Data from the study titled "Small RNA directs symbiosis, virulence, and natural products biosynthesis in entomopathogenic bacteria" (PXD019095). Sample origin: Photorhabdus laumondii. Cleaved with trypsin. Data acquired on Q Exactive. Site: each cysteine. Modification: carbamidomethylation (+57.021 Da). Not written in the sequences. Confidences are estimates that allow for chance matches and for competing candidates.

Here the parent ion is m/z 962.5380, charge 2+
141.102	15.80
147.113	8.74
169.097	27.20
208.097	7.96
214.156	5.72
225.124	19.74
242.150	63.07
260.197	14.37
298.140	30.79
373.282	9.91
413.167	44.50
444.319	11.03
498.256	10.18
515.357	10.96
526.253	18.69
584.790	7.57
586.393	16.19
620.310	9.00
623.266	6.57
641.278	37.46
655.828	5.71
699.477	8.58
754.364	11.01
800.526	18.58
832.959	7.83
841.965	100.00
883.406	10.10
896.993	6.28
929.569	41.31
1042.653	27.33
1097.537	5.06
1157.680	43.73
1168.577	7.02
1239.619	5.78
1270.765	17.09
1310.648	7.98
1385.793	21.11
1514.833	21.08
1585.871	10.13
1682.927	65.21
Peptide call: LQPAEDLDIETLAAALLK
Confidence in the match: almost certain
Modifications: none | Chemical formula: C86H146N20O29 | Precursor error: +2.6 ppm | Share of listed intensity explained: 88% | Bonds covered: 16 of 17 | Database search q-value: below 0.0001 | From protein: ATP-dependent RNA helicase DeaD (deaD, A0A6L9JST2) | Residues: 411-428 | Species: Photorhabdus laumondii | Neutral mass: 1923.061 Da
Interpreted peaks: 147.113 y1+ | 260.197 y2+ | 373.282 y3+ | 444.319 y4+ | 515.357 y5+ | 586.393 y6+ | 699.477 y7+ | 800.526 y8+ | 929.569 y9+ | 1042.653 y10+ | 1157.680 y11+ | 1270.765 y12+ | 1385.793 y13+ | 1514.833 y14+ | 1585.871 y15+ | 1682.927 y16+ | 841.965 y16++ | 242.150 b2+ | 832.959 y16-H2O++ | 896.993 y17-H2O++ | 225.124 b2-NH3+ | 214.156 a2+ | 141.102 internal PA-CO | 169.097 internal PA | 298.140 internal PAE | 413.167 internal PAED | 526.253 internal PAEDL | 641.278 internal PAEDLD